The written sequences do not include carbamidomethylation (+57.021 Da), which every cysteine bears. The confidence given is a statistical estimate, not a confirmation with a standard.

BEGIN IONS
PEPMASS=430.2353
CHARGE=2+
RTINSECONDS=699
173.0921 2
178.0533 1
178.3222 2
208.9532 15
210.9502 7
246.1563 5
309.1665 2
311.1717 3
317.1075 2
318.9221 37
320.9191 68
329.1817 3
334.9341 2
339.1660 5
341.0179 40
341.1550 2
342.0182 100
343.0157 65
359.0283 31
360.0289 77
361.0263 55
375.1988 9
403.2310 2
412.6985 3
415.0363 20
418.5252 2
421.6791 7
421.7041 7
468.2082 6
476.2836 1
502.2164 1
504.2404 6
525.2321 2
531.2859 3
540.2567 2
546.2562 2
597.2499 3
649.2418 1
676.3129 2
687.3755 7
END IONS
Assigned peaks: none
Top hit: unknown
Observed mass: 858.456 Da

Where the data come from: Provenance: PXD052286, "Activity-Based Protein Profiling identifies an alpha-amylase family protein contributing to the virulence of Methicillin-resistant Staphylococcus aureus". Organism: Staphylococcus aureus. Live cells labelled with biotinylated probes (2 µM) or DMSO, lysed in RIPA, streptavidin enrichment, on-bead trypsin digestion, C18 cleanup; nanoLC C18 60 min gradient, Orbitrap Exploris 480 DDA Top20; Proteome Discoverer 2.5. Experimental condition: strain: USA300 JE2; material: cells; medium: tryptic soy agar with 100 mM MgCl2; time: 24 h growth; extract: streptavidin enrichment of probe-labelled proteins. Digestion enzyme: trypsin. Fragmentation | CID.